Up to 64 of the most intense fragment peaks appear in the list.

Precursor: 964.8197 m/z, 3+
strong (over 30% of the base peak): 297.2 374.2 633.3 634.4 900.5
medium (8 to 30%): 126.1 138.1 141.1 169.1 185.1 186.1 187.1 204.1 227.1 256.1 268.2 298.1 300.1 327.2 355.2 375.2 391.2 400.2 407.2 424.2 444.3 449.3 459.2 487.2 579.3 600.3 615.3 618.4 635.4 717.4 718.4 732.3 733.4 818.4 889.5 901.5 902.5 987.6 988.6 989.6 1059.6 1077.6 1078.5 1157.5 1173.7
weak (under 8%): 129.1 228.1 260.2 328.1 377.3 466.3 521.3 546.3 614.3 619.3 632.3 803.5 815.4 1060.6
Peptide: VSAS(+79.97)PPPVTASTPAQFTSVSPAVPEFLK
Assignment confidence: 0.40
Lower-ranked matches: VSASPPPVTASTPAQFT(+79.97)SVSPAVPEFLK 0.30; VSASPPPVTAST(+79.97)PAQFTSVSPAVPEFLK 0.15; VSASPPPVTASTPAQFTS(+79.97)VSPAVPEFLK 0.05
The site of the modification is ambiguous.
Protein: Myocardin-related transcription factor B (Mrtfb, P59759)
Location: 206-233
Taxon: Mus musculus
Measured neutral mass: 2891.437 Da
Annotation (best match): 129.1: y1-18; 169.1: b2-18; 260.2: y2; 327.2: b4-98; 407.2: y3; 424.2: b5-98; 521.3: b6-98; 615.3: y5-18; 618.4: b7-98; 619.3: b6; 633.3: y5; 634.4: y5+i; 717.4: b8-98; 732.3: y6; 803.5: y7; 815.4: b8; 818.4: b9-98; 889.5: b10-98; 900.5: y8; 901.5: y8+i; 987.6: y9; 988.6: y9+i; 1077.6: b12-98; 1078.5: b12-98+i; 1157.5: b12-18; 1173.7: y11

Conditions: Sample origin: Mus musculus. The instrument in this experiment was Orbitrap Fusion Lumos. Expect fragment mass errors of up to 0.5 m/z.